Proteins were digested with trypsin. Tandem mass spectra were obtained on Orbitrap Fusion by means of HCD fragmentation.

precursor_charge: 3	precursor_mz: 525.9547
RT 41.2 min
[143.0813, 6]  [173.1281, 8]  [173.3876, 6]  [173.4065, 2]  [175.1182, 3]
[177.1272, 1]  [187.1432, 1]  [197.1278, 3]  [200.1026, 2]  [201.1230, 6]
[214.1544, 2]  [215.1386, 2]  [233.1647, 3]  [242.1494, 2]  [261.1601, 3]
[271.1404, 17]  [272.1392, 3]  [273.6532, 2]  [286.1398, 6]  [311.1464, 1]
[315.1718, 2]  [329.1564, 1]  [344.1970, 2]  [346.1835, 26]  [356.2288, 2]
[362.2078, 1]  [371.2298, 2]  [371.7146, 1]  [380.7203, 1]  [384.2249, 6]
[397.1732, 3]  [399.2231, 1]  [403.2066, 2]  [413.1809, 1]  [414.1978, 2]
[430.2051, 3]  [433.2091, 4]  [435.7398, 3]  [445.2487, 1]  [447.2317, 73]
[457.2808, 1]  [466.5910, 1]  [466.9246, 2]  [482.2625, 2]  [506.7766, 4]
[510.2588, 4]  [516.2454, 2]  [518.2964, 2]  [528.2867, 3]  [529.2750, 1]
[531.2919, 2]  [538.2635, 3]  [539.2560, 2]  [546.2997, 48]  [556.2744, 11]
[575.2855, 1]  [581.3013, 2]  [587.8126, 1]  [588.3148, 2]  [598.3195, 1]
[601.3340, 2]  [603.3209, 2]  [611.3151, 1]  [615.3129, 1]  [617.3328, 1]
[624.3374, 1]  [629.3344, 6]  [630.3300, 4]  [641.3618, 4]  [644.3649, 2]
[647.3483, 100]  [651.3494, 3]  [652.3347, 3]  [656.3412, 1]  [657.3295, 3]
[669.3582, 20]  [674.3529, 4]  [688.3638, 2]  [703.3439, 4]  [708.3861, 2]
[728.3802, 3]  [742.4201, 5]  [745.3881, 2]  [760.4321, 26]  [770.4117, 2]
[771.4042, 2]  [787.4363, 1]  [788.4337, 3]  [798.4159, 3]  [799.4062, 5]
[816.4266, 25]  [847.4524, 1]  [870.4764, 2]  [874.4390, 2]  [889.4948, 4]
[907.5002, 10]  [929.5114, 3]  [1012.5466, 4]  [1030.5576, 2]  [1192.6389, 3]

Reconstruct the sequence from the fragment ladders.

Precursor record: m/z 525.9547 | charge 3+ | neutral mass 1574.842 Da.

Stepping through the y ions from the C-terminus, beginning from water plus a proton (19.018):
y1 175.1182: +156.1004 = R
y3 346.1835: +171.0653 = perhaps G + N (order unknown)
y4 447.2317: +101.0482 = T
y5 546.2997: +99.0680 = V
y6 647.3483: +101.0486 = T
y7 760.4321: +113.0838 = L/I
y8 907.5002: +147.0681 = F
y(n) 1192.6389: +285.1387 = perhaps E + R, or V + W (order unknown)
Final y -> MH+: 383.21 = an unresolved gap

Take a proton (1.007) as the start and read the b series from the N-terminus:
b2 143.0813: +142.0740 = maybe A + A
b3 271.1404: +128.0591 = Q
b4 384.2249: +113.0845 = L/I
b6 556.2744: +172.0495 = perhaps D + G (order unknown)
b7 669.3582: +113.0838 = L/I
b8 816.4266: +147.0684 = F
b9 929.5114: +113.0848 = L/I
b10 1030.5576: +101.0462 = T

Putting the steps together: {142.0740}QL{172.0495}LFLTVT{171.0653}R. This is not a full sequence. Leu and Ile weigh the same, so both are written L.

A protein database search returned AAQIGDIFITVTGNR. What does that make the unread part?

- AA: calculated 142.074, observed 142.0740
- GD: calculated 172.048, observed 172.0495
- GN: calculated 171.064, observed 171.0653
The peptide's calculated mass is 1574.842 Da.

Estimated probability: 99%
Fragment annotation: y6 at 647.35 | y4 at 447.23 | y5 at 546.30 | y7 at 760.43 | y3 at 346.18 | b8 at 816.43 | b7 at 669.36 | b3 at 271.14 | b6 at 556.27 | y8 at 907.50 | int TV-28 at 173.13 | y6-18 at 629.33 | b2 at 143.08 | int IGD at 286.14 | b4 at 384.22 | int TV at 201.12 | y7-18 at 742.42 | b8-17 at 799.41 | int GDIF at 433.21 | b10-18 at 1012.55 | a7 at 641.36 | y8-18 at 889.49 | int IT-18 at 197.13 | b7-17 at 652.33 | y4-17 at 430.21 | b8-18 at 798.42 | y1 at 175.12 | y11 at 1192.64 | b9 at 929.51 | y2-17 at 272.14 | b7-18 at 651.35 | int IF-28 at 233.16 | parent^2+ at 788.43 | b6-18 at 538.26 | int IF at 261.16 | y5-18 at 528.29 | y13-18^2+ at 708.39 | a4 at 356.23 | int QIGD at 414.20 | int AQ at 200.10 | b10 at 1030.56 | int IT at 215.14 | y6-18^2+ at 315.17 | y11-18^2+ M+1 at 588.31 | int FIT-18 at 344.20 | int QI-28 at 214.15 | int QI at 242.15 | y5^2+ at 273.65 | y7-18^2+ at 371.71 | int FIT at 362.21 | y3-17 at 329.16 | y11-18^2+ at 587.81 | int IGDI at 399.22 | y8-18^2+ at 445.25 | int IT-28 at 187.14 | y5-17 at 529.28 | y7^2+ at 380.72